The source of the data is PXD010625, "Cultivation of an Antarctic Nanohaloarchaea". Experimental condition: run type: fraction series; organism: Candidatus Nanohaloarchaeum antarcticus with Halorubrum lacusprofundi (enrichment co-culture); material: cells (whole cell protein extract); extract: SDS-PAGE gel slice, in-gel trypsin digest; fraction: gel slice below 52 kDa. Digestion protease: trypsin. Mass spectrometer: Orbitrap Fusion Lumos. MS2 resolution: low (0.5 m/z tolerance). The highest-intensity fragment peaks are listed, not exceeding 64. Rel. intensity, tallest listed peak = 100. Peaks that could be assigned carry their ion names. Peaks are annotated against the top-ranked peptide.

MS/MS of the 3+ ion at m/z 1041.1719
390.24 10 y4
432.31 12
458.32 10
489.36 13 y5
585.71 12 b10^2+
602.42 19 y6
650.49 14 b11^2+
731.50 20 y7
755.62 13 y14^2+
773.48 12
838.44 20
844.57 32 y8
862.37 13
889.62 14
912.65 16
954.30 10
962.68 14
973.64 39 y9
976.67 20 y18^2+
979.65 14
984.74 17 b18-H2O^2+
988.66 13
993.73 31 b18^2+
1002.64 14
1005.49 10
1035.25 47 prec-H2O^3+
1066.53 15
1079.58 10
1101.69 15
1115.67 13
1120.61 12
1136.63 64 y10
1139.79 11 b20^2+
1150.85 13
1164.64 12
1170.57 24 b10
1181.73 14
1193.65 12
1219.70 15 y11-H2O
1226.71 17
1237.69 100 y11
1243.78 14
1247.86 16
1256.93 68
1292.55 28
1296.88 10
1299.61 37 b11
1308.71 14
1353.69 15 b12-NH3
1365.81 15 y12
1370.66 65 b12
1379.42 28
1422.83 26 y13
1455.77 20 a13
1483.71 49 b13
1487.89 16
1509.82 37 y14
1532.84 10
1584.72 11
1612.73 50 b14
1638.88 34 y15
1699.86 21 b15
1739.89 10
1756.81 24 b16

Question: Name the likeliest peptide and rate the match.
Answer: [Gln->pyro-Glu]-QNTSNTQRQEEAIESGKTYELEIVGTGR
Confidence in the match: very high, 99%

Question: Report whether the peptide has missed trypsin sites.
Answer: 2 missed, following R8 and K17.